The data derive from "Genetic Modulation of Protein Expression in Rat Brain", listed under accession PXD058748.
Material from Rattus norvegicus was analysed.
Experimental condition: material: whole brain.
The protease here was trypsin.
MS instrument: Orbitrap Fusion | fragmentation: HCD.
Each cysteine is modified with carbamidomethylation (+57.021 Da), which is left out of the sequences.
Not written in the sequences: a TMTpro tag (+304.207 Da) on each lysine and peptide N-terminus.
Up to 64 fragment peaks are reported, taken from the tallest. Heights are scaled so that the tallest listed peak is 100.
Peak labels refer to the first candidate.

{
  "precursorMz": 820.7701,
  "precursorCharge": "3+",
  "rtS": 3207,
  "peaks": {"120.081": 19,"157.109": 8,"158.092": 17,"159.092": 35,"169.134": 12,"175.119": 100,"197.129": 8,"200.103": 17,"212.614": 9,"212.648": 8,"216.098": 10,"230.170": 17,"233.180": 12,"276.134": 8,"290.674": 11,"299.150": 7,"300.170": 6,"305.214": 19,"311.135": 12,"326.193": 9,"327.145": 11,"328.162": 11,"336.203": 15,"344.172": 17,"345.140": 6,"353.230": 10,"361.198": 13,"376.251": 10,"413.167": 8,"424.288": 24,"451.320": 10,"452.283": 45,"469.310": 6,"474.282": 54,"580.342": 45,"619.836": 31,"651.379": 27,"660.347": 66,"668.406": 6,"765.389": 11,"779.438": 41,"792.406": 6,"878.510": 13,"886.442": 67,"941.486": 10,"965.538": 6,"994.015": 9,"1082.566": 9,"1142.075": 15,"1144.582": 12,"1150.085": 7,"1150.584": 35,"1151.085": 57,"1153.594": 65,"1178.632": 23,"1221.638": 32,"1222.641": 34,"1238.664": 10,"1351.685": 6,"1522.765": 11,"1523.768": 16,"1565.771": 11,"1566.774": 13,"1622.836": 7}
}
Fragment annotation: 175.119 (y1) | 886.442 (y7) | 660.347 (y5) | 474.282 (y3) | 452.283 (b1) | 580.342 (b2) | 779.438 (b4) | 159.092 (imm W) | 1222.641 (b8) | 1221.638 (y10-NH3) | 619.836 (y10^2+) | 651.379 (b3) | 424.288 (a1) | 305.214 (tag ion) | 120.081 (imm F) | 158.092 (y1-NH3) | 344.172 (y2-NH3) | 200.103 (int(QA)) | 361.198 (y2) | 1566.774 (y13-NH3 iso1) | 878.510 (b5) | 169.134 (int(PV-CO)) | 1565.771 (y13-NH3) | 328.162 (int(QAQ)) | 1238.664 (y10) | 216.098 (int(SQ)) | 353.230 (int(PVR)) | 994.015 (b15^2+) | 197.129 (int(PV)) | 413.167 (int(PEGE)) | 157.109 (y1-H2O) | 345.140 (int(SQE)) | 965.538 (b6) | 300.170 (int(LW))
Hits:
#1 FQAQVSQEPVRPEGELWR (99%)
Monoisotopic mass: 2459.2882 Da; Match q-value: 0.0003; Source protein: Hedgehog acyltransferase-like (Hhatl, D4A9P9); Species: Rattus norvegicus